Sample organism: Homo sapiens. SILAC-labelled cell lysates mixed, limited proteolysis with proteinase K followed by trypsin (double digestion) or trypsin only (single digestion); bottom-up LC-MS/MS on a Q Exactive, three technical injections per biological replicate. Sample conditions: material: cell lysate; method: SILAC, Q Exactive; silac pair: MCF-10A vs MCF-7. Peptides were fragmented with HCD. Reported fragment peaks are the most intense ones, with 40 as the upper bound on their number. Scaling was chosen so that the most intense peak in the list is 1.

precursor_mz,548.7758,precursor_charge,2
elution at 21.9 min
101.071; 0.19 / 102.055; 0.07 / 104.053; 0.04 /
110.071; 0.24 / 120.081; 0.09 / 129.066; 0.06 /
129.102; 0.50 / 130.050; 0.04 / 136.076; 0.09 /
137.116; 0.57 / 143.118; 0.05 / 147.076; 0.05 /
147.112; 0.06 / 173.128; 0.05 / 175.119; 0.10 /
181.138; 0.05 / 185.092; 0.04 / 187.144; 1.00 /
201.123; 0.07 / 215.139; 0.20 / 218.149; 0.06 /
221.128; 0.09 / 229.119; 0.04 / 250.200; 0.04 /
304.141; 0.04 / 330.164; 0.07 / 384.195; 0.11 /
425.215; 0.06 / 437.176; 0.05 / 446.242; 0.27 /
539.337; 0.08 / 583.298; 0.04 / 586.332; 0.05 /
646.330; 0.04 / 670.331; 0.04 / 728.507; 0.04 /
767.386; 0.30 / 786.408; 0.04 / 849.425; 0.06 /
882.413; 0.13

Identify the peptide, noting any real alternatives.
1. TIDPSHPMAK (prob. 99%)

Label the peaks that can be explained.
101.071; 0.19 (unknown) / 102.055; 0.07 (unknown) / 104.053; 0.04 (imm M) /
110.071; 0.24 (imm H) / 120.081; 0.09 (unknown) / 129.066; 0.06 (unknown) /
129.102; 0.50 (y1-18) / 130.050; 0.04 (unknown) / 136.076; 0.09 (unknown) /
137.116; 0.57 (unknown) / 143.118; 0.05 (unknown) / 147.076; 0.05 (unknown) /
147.112; 0.06 (y1) / 173.128; 0.05 (unknown) / 175.119; 0.10 (unknown) /
181.138; 0.05 (unknown) / 185.092; 0.04 (internal-PS) / 187.144; 1.00 (a2) /
201.123; 0.07 (y2-17) / 215.139; 0.20 (b2) / 218.149; 0.06 (y2) /
221.128; 0.09 (unknown) / 229.119; 0.04 (internal-ID) / 250.200; 0.04 (unknown) /
304.141; 0.04 (unknown) / 330.164; 0.07 (b3) / 384.195; 0.11 (y7(2+)) /
425.215; 0.06 (unknown) / 437.176; 0.05 (internal-DPSH) / 446.242; 0.27 (y4) /
539.337; 0.08 (unknown) / 583.298; 0.04 (y5) / 586.332; 0.05 (unknown) /
646.330; 0.04 (unknown) / 670.331; 0.04 (y6) / 728.507; 0.04 (unknown) /
767.386; 0.30 (y7) / 786.408; 0.04 (unknown) / 849.425; 0.06 (unknown) /
882.413; 0.13 (y8)

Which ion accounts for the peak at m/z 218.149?
Ion: y2. m/z: 218.149. Corresponds to the last 2 residues (AK), charge 1+.

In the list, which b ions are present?
b2 and b3.

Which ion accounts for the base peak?
You are looking at a2 at m/z 187.144, which corresponds to the first 2 residues (TI), charge 1+, minus CO.

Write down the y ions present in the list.
y1, y2, y4, y5, y6, y7 and y8.